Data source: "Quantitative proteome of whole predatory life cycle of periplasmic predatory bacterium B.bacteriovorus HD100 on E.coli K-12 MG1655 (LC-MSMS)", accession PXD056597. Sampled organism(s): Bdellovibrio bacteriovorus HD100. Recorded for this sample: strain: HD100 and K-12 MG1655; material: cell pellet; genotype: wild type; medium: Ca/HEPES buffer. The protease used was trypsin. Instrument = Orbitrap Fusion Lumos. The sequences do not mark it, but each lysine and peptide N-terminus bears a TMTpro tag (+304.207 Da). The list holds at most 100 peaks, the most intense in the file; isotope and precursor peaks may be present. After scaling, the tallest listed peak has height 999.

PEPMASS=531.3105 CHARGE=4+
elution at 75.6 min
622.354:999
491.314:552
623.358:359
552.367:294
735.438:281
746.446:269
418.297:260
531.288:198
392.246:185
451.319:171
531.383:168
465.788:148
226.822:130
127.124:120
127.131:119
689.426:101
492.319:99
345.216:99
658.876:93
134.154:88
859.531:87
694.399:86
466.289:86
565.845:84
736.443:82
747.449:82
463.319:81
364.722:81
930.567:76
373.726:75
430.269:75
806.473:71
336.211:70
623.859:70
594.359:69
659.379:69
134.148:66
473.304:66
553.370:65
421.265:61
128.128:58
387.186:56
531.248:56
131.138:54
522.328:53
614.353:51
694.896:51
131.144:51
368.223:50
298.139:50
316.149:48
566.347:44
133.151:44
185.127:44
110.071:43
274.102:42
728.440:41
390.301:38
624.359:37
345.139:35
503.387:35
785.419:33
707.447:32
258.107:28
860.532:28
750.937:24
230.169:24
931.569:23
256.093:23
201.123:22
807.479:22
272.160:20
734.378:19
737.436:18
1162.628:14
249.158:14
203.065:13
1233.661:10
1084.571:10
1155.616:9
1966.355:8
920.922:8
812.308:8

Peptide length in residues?
The peptide is 15 residues long.

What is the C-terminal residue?
It is lysine (K).

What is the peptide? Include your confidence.
SVMLAADSIALGHTK
Confidence: very strong

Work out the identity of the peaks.
imm(H) = 110.071, reporter ion = 127.124, reporter ion = 127.131, reporter ion = 128.128, reporter ion = 131.138, reporter ion = 131.144, reporter ion = 133.151, reporter ion = 134.148, reporter ion = 134.154, internal-LA = 185.127, internal-SI = 201.123, internal-DS = 203.065, internal-ADS-H2O = 256.093, internal-AAD = 258.107, internal-SIA = 272.160, internal-ADS = 274.102, internal-DSI-H2O = 298.139, internal-DSI = 316.149, y3-H2O++ = 336.211, internal-AADS = 345.139, y3++ = 345.216, y4-H2O++ = 364.722, y4++ = 373.726, internal-ADSI = 387.186, b1 = 392.246, y5-H2O++ = 421.265, y5++ = 430.269, y1 = 451.319, a2 = 463.319, y6++ = 465.788, y6++ 13C = 466.289, b2-H2O = 473.304, b2 = 491.314, b2 13C = 492.319, y7++ = 522.328, y2 = 552.367, y2 13C = 553.370, y8++ = 565.845, y8++ 13C = 566.347, a3 = 594.359, y9-H2O++ = 614.353, b3 = 622.354, b3 13C = 623.358, b3 13C2 = 624.359, y10++ = 658.876, y10++ 13C = 659.379, y3 = 689.426, y11++ = 694.399, y11++ 13C = 694.896, a4 = 707.447, y4-H2O = 728.440, b4 = 735.438, b4 13C = 736.443, y4 = 746.446, y4 13C = 747.449, y12++ = 750.937, b5 = 806.473, b5 13C = 807.479, y5 = 859.531, y5 13C = 860.532, y6 = 930.567, y6 13C = 931.569

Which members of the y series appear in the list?
y1, y2, y3, y4, y5, y6, y7, y8, y10, y11 and y12.

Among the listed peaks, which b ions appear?
b1, b2, b3, b4 and b5.

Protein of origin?
Probable acetyl-CoA acetyltransferase (Bd2095, Q6MLB9), residues 94 to 108.